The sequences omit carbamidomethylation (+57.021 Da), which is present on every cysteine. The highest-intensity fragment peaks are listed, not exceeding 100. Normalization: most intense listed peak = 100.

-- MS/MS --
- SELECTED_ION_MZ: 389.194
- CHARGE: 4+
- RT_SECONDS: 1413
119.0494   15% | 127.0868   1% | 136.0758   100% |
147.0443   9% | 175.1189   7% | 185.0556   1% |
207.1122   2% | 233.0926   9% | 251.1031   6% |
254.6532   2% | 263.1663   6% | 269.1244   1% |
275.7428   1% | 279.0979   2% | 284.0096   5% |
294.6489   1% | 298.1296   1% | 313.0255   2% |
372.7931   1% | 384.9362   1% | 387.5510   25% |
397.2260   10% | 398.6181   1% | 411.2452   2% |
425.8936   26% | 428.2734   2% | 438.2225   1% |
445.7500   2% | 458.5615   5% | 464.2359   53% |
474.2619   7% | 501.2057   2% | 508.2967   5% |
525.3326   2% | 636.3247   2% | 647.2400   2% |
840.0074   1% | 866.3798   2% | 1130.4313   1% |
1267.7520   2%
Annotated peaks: y1 +R (175.1189); y3 +PR (428.2734); y4²⁺ +P (263.1663); y7²⁺ +PGN (397.2260); y8²⁺ +P (445.7500); y9²⁺ +G (474.2619); y11³⁺ +GR (387.5510); y12³⁺ +D (425.8936); y13³⁺ +D (464.2359); b2 +YD (279.0979); y3-NH3 (411.2452); y4-NH3 (508.2967); y4-NH3²⁺ (254.6532); b6-NH3 (647.2400); a2 (251.1031); precursor-NH3⁴⁺ (384.9362); internal-PGN (269.1244); immonium Y (136.0758)
Best candidate: YDDGRGPPGNPPRR (0.99)
Formula: C65H100N24O21
Backbone bonds with an ion: 9 of 13
Taxon: Homo sapiens
Neutral mass: 1552.747 Da
Stretches of unproven order: G4-R5, P8-N10, P12-R13

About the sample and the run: The sample analysed here came from Homo sapiens. enzyme=trypsin. MS/MS fragmentation: HCD.